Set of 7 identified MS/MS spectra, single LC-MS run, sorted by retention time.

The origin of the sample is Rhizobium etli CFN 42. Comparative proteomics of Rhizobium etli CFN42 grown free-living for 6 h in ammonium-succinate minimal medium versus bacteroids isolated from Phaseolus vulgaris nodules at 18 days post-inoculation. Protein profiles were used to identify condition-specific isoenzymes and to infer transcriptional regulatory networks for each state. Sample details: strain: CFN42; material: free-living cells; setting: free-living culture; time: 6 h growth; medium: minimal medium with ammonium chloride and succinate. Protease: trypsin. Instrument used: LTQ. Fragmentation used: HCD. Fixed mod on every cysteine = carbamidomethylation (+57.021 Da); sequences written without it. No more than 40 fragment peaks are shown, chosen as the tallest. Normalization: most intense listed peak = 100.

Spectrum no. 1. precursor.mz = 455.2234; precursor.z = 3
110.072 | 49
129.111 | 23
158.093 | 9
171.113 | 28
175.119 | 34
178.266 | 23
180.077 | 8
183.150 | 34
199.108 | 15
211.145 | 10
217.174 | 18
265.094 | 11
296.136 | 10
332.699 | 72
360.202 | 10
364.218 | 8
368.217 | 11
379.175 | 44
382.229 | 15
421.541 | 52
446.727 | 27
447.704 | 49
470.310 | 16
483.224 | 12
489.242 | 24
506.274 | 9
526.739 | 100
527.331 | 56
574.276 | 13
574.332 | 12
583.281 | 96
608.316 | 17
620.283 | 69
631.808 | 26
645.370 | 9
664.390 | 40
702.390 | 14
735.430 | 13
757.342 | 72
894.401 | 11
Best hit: TPLSAHHMENAR
Probability: 99%
Alternatives: none
Matched peaks:
110.072 | 49 <imm(H)>
129.111 | 23 <none>
158.093 | 9 <y1-NH3>
171.113 | 28 <a2>
175.119 | 34 <y1>
178.266 | 23 <none>
180.077 | 8 <none>
183.150 | 34 <int PL-CO>
199.108 | 15 <b2>
211.145 | 10 <int PL>
217.174 | 18 <none>
265.094 | 11 <none>
296.136 | 10 <int SAH>
332.699 | 72 <none>
360.202 | 10 <y3>
364.218 | 8 <none>
368.217 | 11 <none>
379.175 | 44 <y6++>
382.229 | 15 <none>
421.541 | 52 <y11+++>
446.727 | 27 <none>
447.704 | 49 <y7++>
470.310 | 16 <none>
483.224 | 12 <y8++>
489.242 | 24 <y4>
506.274 | 9 <int PLSAH>
526.739 | 100 <y9++>
527.331 | 56 <none>
574.276 | 13 <y10-H2O++>
574.332 | 12 <none>
583.281 | 96 <y10++>
608.316 | 17 <none>
620.283 | 69 <y5>
631.808 | 26 <y11++>
645.370 | 9 <none>
664.390 | 40 <none>
702.390 | 14 <none>
735.430 | 13 <none>
757.342 | 72 <y6>
894.401 | 11 <y7>

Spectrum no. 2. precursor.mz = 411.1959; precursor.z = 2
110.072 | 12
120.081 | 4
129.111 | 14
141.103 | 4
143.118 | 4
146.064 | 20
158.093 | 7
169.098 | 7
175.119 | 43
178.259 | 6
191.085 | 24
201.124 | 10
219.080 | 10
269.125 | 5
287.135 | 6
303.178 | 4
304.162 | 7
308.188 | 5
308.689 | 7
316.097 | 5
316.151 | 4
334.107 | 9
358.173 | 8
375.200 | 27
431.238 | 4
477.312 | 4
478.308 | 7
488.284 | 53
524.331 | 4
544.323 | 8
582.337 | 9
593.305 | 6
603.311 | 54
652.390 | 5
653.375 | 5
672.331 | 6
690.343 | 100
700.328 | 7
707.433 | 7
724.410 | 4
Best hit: MSDIAER
Probability: 99%
Alternatives: none
Matched peaks:
110.072 | 12 <none>
120.081 | 4 <none>
129.111 | 14 <none>
141.103 | 4 <none>
143.118 | 4 <none>
146.064 | 20 <none>
158.093 | 7 <y1-NH3>
169.098 | 7 <none>
175.119 | 43 <y1>
178.259 | 6 <none>
191.085 | 24 <a2>
201.124 | 10 <none>
219.080 | 10 <b2>
269.125 | 5 <none>
287.135 | 6 <y2-NH3>
303.178 | 4 <none>
304.162 | 7 <y2>
308.188 | 5 <none>
308.689 | 7 <none>
316.097 | 5 <b3-H2O>
316.151 | 4 <int SDI>
334.107 | 9 <b3>
358.173 | 8 <y3-NH3>
375.200 | 27 <y3>
431.238 | 4 <none>
477.312 | 4 <none>
478.308 | 7 <none>
488.284 | 53 <y4>
524.331 | 4 <none>
544.323 | 8 <none>
582.337 | 9 <none>
593.305 | 6 <none>
603.311 | 54 <y5>
652.390 | 5 <none>
653.375 | 5 <none>
672.331 | 6 <y6-H2O>
690.343 | 100 <y6>
700.328 | 7 <none>
707.433 | 7 <none>
724.410 | 4 <none>

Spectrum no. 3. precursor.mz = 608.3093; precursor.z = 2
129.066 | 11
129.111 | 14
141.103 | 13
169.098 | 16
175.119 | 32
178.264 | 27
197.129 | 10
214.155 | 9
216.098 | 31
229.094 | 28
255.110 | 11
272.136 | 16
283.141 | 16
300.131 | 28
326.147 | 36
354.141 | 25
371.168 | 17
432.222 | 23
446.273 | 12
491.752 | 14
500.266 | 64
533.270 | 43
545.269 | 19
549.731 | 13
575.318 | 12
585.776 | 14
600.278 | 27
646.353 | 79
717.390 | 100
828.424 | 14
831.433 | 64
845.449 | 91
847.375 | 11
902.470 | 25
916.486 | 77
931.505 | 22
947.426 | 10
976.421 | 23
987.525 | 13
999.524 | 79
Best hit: GGNAAQALTGAER
Probability: 99%
Alternatives: none
Matched peaks:
129.066 | 11 <int GA>
129.111 | 14 <none>
141.103 | 13 <none>
169.098 | 16 <none>
175.119 | 32 <y1>
178.264 | 27 <none>
197.129 | 10 <none>
214.155 | 9 <none>
216.098 | 31 <none>
229.094 | 28 <b3>
255.110 | 11 <none>
272.136 | 16 <a4>
283.141 | 16 <none>
300.131 | 28 <b4>
326.147 | 36 <none>
354.141 | 25 <b5-NH3>
371.168 | 17 <b5>
432.222 | 23 <y4>
446.273 | 12 <none>
491.752 | 14 <none>
500.266 | 64 <none>
533.270 | 43 <y5>
545.269 | 19 <none>
549.731 | 13 <none>
575.318 | 12 <none>
585.776 | 14 <none>
600.278 | 27 <none>
646.353 | 79 <y6>
717.390 | 100 <y7>
828.424 | 14 <y8-NH3>
831.433 | 64 <none>
845.449 | 91 <y8>
847.375 | 11 <none>
902.470 | 25 <none>
916.486 | 77 <y9>
931.505 | 22 <none>
947.426 | 10 <none>
976.421 | 23 <none>
987.525 | 13 <y10>
999.524 | 79 <none>

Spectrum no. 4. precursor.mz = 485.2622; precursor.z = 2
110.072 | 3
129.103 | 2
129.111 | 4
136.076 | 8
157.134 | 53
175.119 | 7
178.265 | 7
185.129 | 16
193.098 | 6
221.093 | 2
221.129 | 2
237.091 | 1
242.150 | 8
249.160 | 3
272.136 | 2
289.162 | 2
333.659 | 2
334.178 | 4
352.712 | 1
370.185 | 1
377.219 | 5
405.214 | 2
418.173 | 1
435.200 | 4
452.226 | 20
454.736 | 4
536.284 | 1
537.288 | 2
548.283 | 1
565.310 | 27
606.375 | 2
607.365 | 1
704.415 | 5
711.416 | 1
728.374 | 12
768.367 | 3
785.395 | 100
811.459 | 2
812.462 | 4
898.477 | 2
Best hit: ALGYIYNR
Probability: 99%
Alternatives: none
Matched peaks:
110.072 | 3 <none>
129.103 | 2 <none>
129.111 | 4 <none>
136.076 | 8 <imm(Y)>
157.134 | 53 <a2>
175.119 | 7 <y1>
178.265 | 7 <none>
185.129 | 16 <b2>
193.098 | 6 <int GY-CO>
221.093 | 2 <int GY>
221.129 | 2 <none>
237.091 | 1 <none>
242.150 | 8 <b3>
249.160 | 3 <none>
272.136 | 2 <y2-NH3>
289.162 | 2 <y2>
333.659 | 2 <none>
334.178 | 4 <int LGY>
352.712 | 1 <none>
370.185 | 1 <none>
377.219 | 5 <a4>
405.214 | 2 <b4>
418.173 | 1 <none>
435.200 | 4 <y3-NH3>
452.226 | 20 <y3>
454.736 | 4 <none>
536.284 | 1 <none>
537.288 | 2 <none>
548.283 | 1 <y4-NH3>
565.310 | 27 <y4>
606.375 | 2 <none>
607.365 | 1 <none>
704.415 | 5 <none>
711.416 | 1 <none>
728.374 | 12 <y5>
768.367 | 3 <y6-NH3>
785.395 | 100 <y6>
811.459 | 2 <none>
812.462 | 4 <none>
898.477 | 2 <y7>

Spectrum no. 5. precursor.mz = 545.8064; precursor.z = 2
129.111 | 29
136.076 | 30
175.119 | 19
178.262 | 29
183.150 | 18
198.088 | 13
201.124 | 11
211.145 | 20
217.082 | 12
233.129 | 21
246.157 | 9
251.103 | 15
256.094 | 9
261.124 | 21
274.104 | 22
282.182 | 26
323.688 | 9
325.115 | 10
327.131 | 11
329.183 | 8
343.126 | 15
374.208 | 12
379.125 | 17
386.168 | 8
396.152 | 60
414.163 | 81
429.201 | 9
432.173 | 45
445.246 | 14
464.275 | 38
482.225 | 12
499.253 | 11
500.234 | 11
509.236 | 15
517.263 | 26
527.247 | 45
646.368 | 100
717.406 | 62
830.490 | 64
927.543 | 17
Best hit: YPLAPQVFR
Probability: 99%
Alternatives: none
Matched peaks:
129.111 | 29 <none>
136.076 | 30 <imm(Y)>
175.119 | 19 <y1>
178.262 | 29 <none>
183.150 | 18 <int PL-CO>
198.088 | 13 <none>
201.124 | 11 <none>
211.145 | 20 <int PL>
217.082 | 12 <none>
233.129 | 21 <a2>
246.157 | 9 <none>
251.103 | 15 <none>
256.094 | 9 <none>
261.124 | 21 <b2>
274.104 | 22 <none>
282.182 | 26 <int PLA>
323.688 | 9 <y5++>
325.115 | 10 <none>
327.131 | 11 <none>
329.183 | 8 <none>
343.126 | 15 <none>
374.208 | 12 <b3>
379.125 | 17 <none>
386.168 | 8 <none>
396.152 | 60 <none>
414.163 | 81 <none>
429.201 | 9 <none>
432.173 | 45 <none>
445.246 | 14 <b4>
464.275 | 38 <y8++>
482.225 | 12 <none>
499.253 | 11 <none>
500.234 | 11 <none>
509.236 | 15 <none>
517.263 | 26 <none>
527.247 | 45 <none>
646.368 | 100 <y5>
717.406 | 62 <y6>
830.490 | 64 <y7>
927.543 | 17 <y8>

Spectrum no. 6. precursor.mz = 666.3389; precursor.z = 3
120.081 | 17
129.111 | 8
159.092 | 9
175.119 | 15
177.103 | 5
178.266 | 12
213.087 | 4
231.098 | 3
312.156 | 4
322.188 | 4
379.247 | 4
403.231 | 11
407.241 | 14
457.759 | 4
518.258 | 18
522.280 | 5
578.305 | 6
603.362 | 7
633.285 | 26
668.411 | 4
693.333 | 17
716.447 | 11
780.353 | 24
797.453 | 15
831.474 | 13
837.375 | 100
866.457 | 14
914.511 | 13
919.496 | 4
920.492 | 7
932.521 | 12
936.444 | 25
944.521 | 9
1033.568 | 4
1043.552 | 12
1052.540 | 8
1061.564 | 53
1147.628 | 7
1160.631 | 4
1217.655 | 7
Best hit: GLVHPVIDTEVGFDDIDR
Probability: 99%
Alternatives: none
Matched peaks:
120.081 | 17 <imm(F)>
129.111 | 8 <none>
159.092 | 9 <none>
175.119 | 15 <y1>
177.103 | 5 <none>
178.266 | 12 <none>
213.087 | 4 <int TE-H2O>
231.098 | 3 <int TE>
312.156 | 4 <none>
322.188 | 4 <none>
379.247 | 4 <a4>
403.231 | 11 <y3>
407.241 | 14 <b4>
457.759 | 4 <b9-H2O++>
518.258 | 18 <y4>
522.280 | 5 <b10-H2O++>
578.305 | 6 <none>
603.362 | 7 <b6>
633.285 | 26 <y5>
668.411 | 4 <none>
693.333 | 17 <none>
716.447 | 11 <b7>
780.353 | 24 <y6>
797.453 | 15 <none>
831.474 | 13 <b8>
837.375 | 100 <y7>
866.457 | 14 <none>
914.511 | 13 <b9-H2O>
919.496 | 4 <none>
920.492 | 7 <none>
932.521 | 12 <b9>
936.444 | 25 <y8>
944.521 | 9 <none>
1033.568 | 4 <a10>
1043.552 | 12 <b10-H2O>
1052.540 | 8 <none>
1061.564 | 53 <b10>
1147.628 | 7 <none>
1160.631 | 4 <b11>
1217.655 | 7 <b12>

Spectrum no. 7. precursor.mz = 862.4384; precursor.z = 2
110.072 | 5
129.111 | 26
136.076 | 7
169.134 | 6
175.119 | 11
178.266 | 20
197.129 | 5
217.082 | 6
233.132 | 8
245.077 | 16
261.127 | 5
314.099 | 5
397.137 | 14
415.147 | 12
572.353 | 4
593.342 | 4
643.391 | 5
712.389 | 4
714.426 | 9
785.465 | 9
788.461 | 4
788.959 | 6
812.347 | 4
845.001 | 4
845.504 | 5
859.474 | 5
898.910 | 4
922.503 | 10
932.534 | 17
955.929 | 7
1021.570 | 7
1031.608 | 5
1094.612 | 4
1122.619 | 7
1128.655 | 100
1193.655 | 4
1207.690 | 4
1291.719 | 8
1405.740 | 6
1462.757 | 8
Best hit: DESTYPVFAAAGIAGVR
Probability: 99%
Alternatives: none
Matched peaks:
110.072 | 5 <none>
129.111 | 26 <none>
136.076 | 7 <imm(Y)>
169.134 | 6 <int PV-CO>
175.119 | 11 <y1>
178.266 | 20 <none>
197.129 | 5 <int PV>
217.082 | 6 <a2>
233.132 | 8 <none>
245.077 | 16 <b2>
261.127 | 5 <none>
314.099 | 5 <b3-H2O>
397.137 | 14 <none>
415.147 | 12 <b4-H2O>
572.353 | 4 <y6>
593.342 | 4 <none>
643.391 | 5 <y7>
712.389 | 4 <none>
714.426 | 9 <y8>
785.465 | 9 <y9>
788.461 | 4 <none>
788.959 | 6 <none>
812.347 | 4 <none>
845.001 | 4 <none>
845.504 | 5 <none>
859.474 | 5 <none>
898.910 | 4 <none>
922.503 | 10 <none>
932.534 | 17 <y10>
955.929 | 7 <none>
1021.570 | 7 <none>
1031.608 | 5 <y11>
1094.612 | 4 <none>
1122.619 | 7 <none>
1128.655 | 100 <y12>
1193.655 | 4 <none>
1207.690 | 4 <none>
1291.719 | 8 <y13>
1405.740 | 6 <none>
1462.757 | 8 <none>